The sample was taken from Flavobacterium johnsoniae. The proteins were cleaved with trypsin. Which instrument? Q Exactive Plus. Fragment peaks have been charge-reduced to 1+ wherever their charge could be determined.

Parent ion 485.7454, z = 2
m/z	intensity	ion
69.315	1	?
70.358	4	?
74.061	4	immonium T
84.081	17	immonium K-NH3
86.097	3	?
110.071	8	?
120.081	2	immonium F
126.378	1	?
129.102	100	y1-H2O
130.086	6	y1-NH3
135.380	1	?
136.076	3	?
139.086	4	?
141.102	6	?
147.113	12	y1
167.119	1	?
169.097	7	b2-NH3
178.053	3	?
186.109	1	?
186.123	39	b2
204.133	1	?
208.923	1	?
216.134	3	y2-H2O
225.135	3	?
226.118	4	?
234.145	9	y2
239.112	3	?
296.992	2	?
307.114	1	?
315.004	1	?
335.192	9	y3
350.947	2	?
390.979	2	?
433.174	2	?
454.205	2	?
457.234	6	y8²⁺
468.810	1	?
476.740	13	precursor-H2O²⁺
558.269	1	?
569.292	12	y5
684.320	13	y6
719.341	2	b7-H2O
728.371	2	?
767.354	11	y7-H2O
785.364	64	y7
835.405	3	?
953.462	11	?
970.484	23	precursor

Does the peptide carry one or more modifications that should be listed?
Modifications to report: none.

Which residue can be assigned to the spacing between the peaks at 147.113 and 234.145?
The residue mass of serine (S) is 87.032, which matches the gap of 87.032.

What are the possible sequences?
GKTDSFTSK (prob. 0.99)

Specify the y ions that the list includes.
y1, y2, y3, y5, y6, y7 and y8.